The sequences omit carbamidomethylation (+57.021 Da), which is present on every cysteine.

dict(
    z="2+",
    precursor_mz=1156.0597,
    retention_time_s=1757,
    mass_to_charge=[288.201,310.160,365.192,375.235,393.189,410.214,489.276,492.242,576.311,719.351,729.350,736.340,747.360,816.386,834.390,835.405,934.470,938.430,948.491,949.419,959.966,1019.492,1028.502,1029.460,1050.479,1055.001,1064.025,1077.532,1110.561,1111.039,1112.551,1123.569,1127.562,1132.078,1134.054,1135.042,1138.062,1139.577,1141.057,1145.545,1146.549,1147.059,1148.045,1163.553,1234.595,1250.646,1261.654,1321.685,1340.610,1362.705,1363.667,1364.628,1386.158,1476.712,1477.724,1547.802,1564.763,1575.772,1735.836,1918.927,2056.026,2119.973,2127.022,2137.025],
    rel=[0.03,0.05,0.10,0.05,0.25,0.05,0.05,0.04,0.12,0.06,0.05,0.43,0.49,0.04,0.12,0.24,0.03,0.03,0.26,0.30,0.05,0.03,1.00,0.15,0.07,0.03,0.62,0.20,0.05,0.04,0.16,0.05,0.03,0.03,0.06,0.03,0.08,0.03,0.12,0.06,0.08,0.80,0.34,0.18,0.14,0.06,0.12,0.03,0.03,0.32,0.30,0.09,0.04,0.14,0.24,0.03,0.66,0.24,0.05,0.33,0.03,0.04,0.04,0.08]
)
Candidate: SPAHK(bio)SDTLAELVCSNSLR
Match confidence: 0.90
Molecular formula: C96H159N29O33S2
Monoisotopic mass: 2310.1097 Da
Bond coverage: 18 of 18
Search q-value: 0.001
Protein: Methylenetetrahydrofolate--tRNA-(uracil-5-)-methyltransferase TrmFO (trmFO, Q9S449)
Residues: 42-60
Taxon: Myxococcus xanthus
Order taken from the database: none
Assigned peaks: 288.201 -> y2, 375.235 -> y3, 489.276 -> y4, 576.311 -> y5, 736.340 -> y6, 835.405 -> y7, 948.491 -> y8, 1077.532 -> y9, 1261.654 -> y11, 1362.705 -> y12, 1477.724 -> y13, 1564.763 -> y14, 1918.927 -> y15, 959.966 -> y15(2+), 2056.026 -> y16, 1028.502 -> y16(2+), 2127.022 -> y17, 1064.025 -> y17(2+), 1112.551 -> y18(2+), 393.189 -> b4, 747.360 -> b5, 834.390 -> b6, 949.419 -> b7, 1050.479 -> b8, 1163.553 -> b9, 1234.595 -> b10, 1476.712 -> b12, 1575.772 -> b13, 1735.836 -> b14, 2137.025 -> b18, 1019.492 -> y16-18(2+), 1055.001 -> y17-18(2+), 729.350 -> b5-18, 816.386 -> b6-18, 1145.545 -> b9-18, 2119.973 -> b18-17, 365.192 -> a4, 1147.059 -> parent-18(2+), 492.242 -> internal HK(bio), 1146.549 -> b9-18 13C

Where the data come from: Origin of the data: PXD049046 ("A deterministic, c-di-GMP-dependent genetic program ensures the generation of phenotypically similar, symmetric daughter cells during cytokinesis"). Species of origin: Myxococcus xanthus. Conditions of this sample: material: cells; treatment: biotin 100 µM and cephalexin 35 µg/ml; time: 4 h; medium: 1% CTT liquid medium; extract: streptavidin enrichment of biotinylated proteins, on-bead tryptic digest. The digestion used trypsin. Instrument = Orbitrap Exploris 480; fragmentation = HCD.